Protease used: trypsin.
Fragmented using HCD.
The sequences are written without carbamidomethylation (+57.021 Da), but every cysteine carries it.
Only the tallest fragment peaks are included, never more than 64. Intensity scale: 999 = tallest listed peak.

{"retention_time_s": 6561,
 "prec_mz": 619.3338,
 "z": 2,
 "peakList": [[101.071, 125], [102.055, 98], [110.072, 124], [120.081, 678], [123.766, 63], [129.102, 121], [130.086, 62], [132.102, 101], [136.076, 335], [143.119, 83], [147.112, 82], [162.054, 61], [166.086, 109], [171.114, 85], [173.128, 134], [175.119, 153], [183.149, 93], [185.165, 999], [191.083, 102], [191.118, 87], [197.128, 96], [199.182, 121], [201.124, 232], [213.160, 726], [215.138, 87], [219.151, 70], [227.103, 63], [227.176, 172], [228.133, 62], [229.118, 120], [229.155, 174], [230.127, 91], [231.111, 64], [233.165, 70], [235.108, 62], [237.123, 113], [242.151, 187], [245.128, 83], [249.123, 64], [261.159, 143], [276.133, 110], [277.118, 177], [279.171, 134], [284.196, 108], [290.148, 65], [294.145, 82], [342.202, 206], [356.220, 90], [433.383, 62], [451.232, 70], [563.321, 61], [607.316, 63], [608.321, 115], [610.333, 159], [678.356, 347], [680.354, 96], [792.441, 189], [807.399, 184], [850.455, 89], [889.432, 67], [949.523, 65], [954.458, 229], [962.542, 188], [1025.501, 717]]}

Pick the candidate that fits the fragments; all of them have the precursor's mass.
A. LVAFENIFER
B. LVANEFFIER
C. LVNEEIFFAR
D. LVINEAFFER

A, which is LVAFENIFER.

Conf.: secure
Peak identities:
175.12,y(1)
451.23,y(3)
678.36,y(5)
807.40,y(6)
954.46,y(7)
1025.50,y(8)
213.16,b(2)
284.20,b(3)
185.17,a(2)
610.33,p-H2O++
143.12,internal VA-CO
171.11,internal VA
228.13,internal NI
233.17,internal IF-CO
249.12,internal FE-CO
261.16,internal IF
277.12,internal FE
102.06,immonium E
120.08,immonium F